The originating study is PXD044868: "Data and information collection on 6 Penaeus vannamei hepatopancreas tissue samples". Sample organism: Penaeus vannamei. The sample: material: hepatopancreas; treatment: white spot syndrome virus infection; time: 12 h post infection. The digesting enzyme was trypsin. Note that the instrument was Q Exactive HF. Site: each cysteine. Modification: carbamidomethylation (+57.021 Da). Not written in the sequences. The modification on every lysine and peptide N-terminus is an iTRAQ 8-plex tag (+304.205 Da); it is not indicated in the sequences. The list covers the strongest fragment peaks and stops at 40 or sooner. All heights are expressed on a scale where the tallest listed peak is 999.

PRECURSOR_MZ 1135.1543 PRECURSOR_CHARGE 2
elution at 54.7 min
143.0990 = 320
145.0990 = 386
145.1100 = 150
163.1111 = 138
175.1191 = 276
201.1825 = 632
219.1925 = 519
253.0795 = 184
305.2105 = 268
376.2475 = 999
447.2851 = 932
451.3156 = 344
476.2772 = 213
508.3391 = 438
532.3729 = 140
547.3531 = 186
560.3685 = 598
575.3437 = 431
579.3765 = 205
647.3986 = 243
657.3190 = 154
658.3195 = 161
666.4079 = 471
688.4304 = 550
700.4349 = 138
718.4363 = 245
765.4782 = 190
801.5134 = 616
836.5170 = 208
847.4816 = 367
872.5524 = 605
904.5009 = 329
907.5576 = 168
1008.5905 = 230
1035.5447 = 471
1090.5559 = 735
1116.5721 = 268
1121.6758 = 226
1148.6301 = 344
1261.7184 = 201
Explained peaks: y1 +K 451.3156 | y2 +G 508.3391 | y3 +A 579.3765 | y4 +S 666.4079 | y5 +V 765.4782 | y6 +A 836.5170 | y7 +A 907.5576 | y8 +T 1008.5905 | y9 +L 1121.6758 | b1 +A 376.2475 | b2 +A 447.2851 | b3 +L 560.3685 | b4 +S 647.3986 | b5 +A 718.4363 | b6 +E 847.4816 | b7 +G 904.5009 | b8 +M 1035.5447 | b9 +I 1148.6301 | b10 +L 1261.7184 | b5-H2O 700.4349 | a3 532.3729 | intact tag 305.2105
Peptide call: AALSAEGMILTAAVSAGK
Est. probability: 99%
Elemental formula: C85[13C]14H173N25[15N]2O30S; Monoisotopic mass: 2268.2973 Da; Precursor error: -1.4 ppm; Share of listed intensity explained: 54%; Bonds covered: 17 of 17; Protein match: Chitinase (C7M84_014266, A0A3R7LZP9); Position in protein: 144-161; Order not shown by the fragments: none